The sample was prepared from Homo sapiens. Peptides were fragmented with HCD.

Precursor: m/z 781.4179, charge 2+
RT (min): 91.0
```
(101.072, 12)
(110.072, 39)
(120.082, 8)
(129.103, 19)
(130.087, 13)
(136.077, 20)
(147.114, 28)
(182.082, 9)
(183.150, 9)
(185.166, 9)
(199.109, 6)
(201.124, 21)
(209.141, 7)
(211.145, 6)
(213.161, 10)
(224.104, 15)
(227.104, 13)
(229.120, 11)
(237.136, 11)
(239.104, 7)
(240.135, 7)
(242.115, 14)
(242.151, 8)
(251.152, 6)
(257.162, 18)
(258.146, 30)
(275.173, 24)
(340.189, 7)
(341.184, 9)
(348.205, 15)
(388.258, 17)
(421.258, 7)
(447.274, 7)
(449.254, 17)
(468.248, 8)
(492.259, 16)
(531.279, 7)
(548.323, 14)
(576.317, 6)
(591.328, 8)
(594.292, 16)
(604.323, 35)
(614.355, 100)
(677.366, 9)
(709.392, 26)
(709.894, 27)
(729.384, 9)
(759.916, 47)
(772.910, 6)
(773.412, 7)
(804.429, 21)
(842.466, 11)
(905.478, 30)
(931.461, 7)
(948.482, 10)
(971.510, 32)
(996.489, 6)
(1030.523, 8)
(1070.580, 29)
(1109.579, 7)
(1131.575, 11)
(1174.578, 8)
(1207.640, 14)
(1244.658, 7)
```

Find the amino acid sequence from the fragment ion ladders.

The precursor is at m/z 781.4179, its charge is 2+, and its neutral mass is 1560.821 Da.

Starting from water plus a proton (19.018), the y series reads from the C-terminus:
y1 147.114: +128.096 = K
y2 275.173: +128.059 = Q
y3 388.258: +113.085 = L/I
y5 614.355: +226.097 = perhaps E + P (order unknown)
y6 729.384: +115.029 = D
y7 842.466: +113.082 = L/I
y8 971.510: +129.044 = E
y9 1070.580: +99.070 = V
y10 1207.640: +137.060 = H
Subtracting the last y ion from MH+: 354.19 = an unresolved gap

b series (read from the N-terminus; start 1.007, a proton):
b 242.115: +241.108 = an unresolved gap
b 492.259: +250.144 = perhaps H + L/I (order unknown)
b 591.328: +99.069 = V
b 948.482: +357.154 = an unresolved gap
b 1174.578: +226.096 = perhaps E + P (order unknown)
Gap from the last b ion to MH+ - H2O: 369.24 = an unresolved gap

Across the two ladders, b 242.115 to the complement of y 1207.640: 113.08 = L/I

Combined: [gap 241.108]LHVELD[gap 226.096]LQK. These steps give only the mass of each gap. Mass does not tell L from I, so L stands for either.

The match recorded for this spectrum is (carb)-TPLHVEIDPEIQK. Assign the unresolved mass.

241.108 = (carb)-TP (calculated 241.106)
226.096 = PE (calculated 226.095)
Whole peptide: calculated 1560.815 Da, measured 1560.821.

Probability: 0.99
Annotation:
  147.114 y1
  275.173 y2
  388.258 y3
  614.355 y5
  729.384 y6
  842.466 y7
  971.510 y8
  1070.580 y9
  1207.640 y10
  604.323 y10^2
  709.392 y12^2
  242.115 b2
  492.259 b4
  591.328 b5
  948.482 b8
  1174.578 b10
  129.103 y1-H2O
  130.087 y1-NH3
  257.162 y2-H2O
  258.146 y2-NH3
  224.104 b2-H2O
  772.910 prec-NH3^2
  183.150 internal PL-CO
  199.109 internal PE-CO
  201.124 internal VE-CO
  209.141 internal HV-CO
  211.145 internal PL
  227.104 internal PE
  229.120 internal VE
  237.136 internal HV
  242.151 internal IQ
  251.152 internal LH
  340.189 internal PEI
  348.205 internal PLH
  447.274 internal PLHV
  468.248 internal PEIQ
  576.317 internal PLHVE
  101.072 imm. Q
  110.072 imm. H
  709.894 y12^2+i
  773.412 prec-NH3^2+i